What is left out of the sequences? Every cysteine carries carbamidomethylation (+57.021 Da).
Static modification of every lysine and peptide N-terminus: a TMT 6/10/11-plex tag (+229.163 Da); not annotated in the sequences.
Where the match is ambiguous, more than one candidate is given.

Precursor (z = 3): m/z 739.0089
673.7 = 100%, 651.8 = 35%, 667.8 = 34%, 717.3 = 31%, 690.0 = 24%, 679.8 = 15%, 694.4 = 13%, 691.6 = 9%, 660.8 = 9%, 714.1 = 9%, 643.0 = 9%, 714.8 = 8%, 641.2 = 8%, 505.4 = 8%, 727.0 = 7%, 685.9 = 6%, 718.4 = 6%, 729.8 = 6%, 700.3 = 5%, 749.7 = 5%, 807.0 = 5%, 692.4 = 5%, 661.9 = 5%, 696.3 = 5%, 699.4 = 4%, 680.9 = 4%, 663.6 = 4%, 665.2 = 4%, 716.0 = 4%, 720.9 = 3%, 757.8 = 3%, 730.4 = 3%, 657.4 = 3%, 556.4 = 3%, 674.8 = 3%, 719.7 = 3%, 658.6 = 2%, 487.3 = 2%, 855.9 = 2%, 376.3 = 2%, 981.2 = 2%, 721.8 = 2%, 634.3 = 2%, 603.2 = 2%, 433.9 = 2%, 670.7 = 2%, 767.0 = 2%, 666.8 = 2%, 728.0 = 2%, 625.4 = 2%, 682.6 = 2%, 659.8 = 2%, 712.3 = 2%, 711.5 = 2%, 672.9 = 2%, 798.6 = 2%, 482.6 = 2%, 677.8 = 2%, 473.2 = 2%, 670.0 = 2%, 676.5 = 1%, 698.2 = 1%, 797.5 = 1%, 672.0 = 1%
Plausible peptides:
* RVSRS[+79.9663]S[+79.9663]FSSDPDEK, 0.50
* RVS[+79.9663]RSS[+79.9663]FSSDPDEK, 0.20
* RVS[+79.9663]RS[+79.9663]SFSSDPDEK, 0.10
* RVSRS[+79.9663]SFSS[+79.9663]DPDEK, 0.05
* another sequence or form, 0.15
Source protein: Proliferation marker protein Ki-67 (MKI67, P46013)
Residues: 123-136
Organism: Homo sapiens
Peak assignments, assuming the first: y1 = 376.3, y2-18 = 487.3, y2 = 505.4, b7-98(2+) = 556.4, y9-18(2+) = 651.8, y9(2+) = 660.8, y4-18 = 699.4, y4 = 717.3, y4 13C = 718.4, b12-98(2+) = 807.0, b12(2+) = 855.9

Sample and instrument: The origin of the sample is Homo sapiens. Recorded for this sample: strain: HEK293T; material: cells; extract: phosphopeptide enrichment (Fe-NTA); fraction: 3. The sample was digested using trypsin. Precursors were fragmented using CID; instrument: Orbitrap Fusion Lumos. MS2 resolution: low (0.5 m/z tolerance).